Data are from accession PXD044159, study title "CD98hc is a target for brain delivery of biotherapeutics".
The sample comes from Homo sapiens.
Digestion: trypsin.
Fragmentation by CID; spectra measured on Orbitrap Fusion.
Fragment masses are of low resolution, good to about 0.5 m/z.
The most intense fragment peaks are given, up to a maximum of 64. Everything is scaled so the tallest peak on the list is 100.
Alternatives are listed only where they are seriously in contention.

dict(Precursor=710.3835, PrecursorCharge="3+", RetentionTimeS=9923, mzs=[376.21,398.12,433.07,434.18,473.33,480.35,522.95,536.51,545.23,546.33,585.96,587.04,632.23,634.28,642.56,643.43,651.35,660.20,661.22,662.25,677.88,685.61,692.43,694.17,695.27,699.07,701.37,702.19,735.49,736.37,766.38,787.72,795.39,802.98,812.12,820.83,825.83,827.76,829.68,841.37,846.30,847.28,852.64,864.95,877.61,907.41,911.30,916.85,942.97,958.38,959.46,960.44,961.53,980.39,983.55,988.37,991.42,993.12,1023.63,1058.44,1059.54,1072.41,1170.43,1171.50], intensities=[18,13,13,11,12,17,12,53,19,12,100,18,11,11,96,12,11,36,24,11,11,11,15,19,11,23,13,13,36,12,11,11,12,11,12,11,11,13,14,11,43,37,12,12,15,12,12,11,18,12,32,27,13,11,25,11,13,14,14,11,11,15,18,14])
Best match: [TMT6plex]-SMPDAMPLPGVGEELK[TMT6plex] (good)
Modifications: a TMT 6/10/11-plex tag on the N-terminus and a TMT 6/10/11-plex tag on K16; Error: -1.3 ppm; Protein: S-adenosylhomocysteine hydrolase-like protein 1 (AHCYL1, O43865); Organism: Homo sapiens; Measured neutral mass: 2128.129 Da
Marked peaks:
m/z 376.21: y1
m/z 960.44: y7
m/z 585.96: y9^2+
m/z 634.28: y10^2+
m/z 735.49: y12^2+
m/z 841.37: y14^2+
m/z 907.41: y15^2+
m/z 545.23: b3
m/z 660.20: b4
m/z 959.46: b7
m/z 1072.41: b8
m/z 536.51: b8^2+
m/z 820.83: b14^2+
m/z 877.61: b15^2+
m/z 632.23: a4
m/z 961.53: y7 13C